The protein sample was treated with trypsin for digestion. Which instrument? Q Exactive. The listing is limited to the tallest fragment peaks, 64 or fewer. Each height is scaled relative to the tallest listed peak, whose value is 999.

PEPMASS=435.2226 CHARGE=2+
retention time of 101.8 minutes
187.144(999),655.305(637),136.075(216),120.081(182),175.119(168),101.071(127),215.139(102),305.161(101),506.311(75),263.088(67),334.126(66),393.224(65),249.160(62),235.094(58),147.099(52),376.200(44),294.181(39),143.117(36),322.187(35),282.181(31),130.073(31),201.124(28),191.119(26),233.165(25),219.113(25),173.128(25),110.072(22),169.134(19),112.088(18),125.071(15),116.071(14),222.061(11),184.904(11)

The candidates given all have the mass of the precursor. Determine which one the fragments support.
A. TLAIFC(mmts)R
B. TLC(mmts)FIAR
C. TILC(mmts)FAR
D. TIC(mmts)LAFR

The answer is TIC(mmts)LAFR, option D. Matched b and y ions by option: 3 for A, 4 for B, 4 for C and 6 for D.

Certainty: 99%
Identified fragments: {"y1 +R": 175.12, "y2 +F": 322.19, "y3 +A": 393.22, "y4 +L": 506.31, "y5 +C(mmts)": 655.31, "b2 +TI": 215.14, "y2-17": 305.16, "y3-17": 376.20, "a2": 187.14, "internal-AF-28": 191.12, "internal-AF": 219.11, "internal-IC(mmts)-28": 235.09, "internal-IC(mmts)": 263.09, "internal-C(mmts)LA": 334.13, "imm(R-17)": 112.09, "imm(F)": 120.08}